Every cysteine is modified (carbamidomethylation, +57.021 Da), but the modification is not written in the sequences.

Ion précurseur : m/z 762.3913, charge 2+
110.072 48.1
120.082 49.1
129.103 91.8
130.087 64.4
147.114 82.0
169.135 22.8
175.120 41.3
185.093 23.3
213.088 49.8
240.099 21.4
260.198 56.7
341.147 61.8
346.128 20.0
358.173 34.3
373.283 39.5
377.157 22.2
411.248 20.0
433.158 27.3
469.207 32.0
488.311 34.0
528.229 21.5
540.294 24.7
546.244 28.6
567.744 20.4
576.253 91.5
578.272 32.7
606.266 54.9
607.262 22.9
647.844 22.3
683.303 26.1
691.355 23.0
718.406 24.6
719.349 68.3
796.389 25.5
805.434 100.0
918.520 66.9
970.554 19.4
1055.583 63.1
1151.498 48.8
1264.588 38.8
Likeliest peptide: PDQQHLSTEDLIK (almost certain)
Modifications: none; Chemical formula: C65H106N18O24; Monoisotopic mass: 1522.7627 Da; Mass error: +3.5 ppm; Matched intensity: 77%; Bond coverage: 10 of 12; Organism: Homo sapiens; Stretches of unproven order: P1-D2, T8-E9
Identified fragments:
* 147.114 = y1
* 260.198 = y2
* 373.283 = y3
* 488.311 = y4
* 718.406 = y6
* 805.434 = y7
* 918.520 = y8
* 1055.583 = y9
* 213.088 = b2
* 341.147 = b3
* 469.207 = b4
* 606.266 = b5
* 719.349 = b6
* 1151.498 = b10
* 576.253 = b10 2+
* 1264.588 = b11
* 129.103 = y1-H2O
* 130.087 = y1-NH3
* 647.844 = y11-NH3 2+
* 567.744 = b10-NH3 2+
* 185.093 = a2
* 578.272 = a5
* 691.355 = a6
* 346.128 = int TED
* 433.158 = int STED
* 110.072 = imm(H)

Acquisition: Species: Homo sapiens. These are HCD spectra.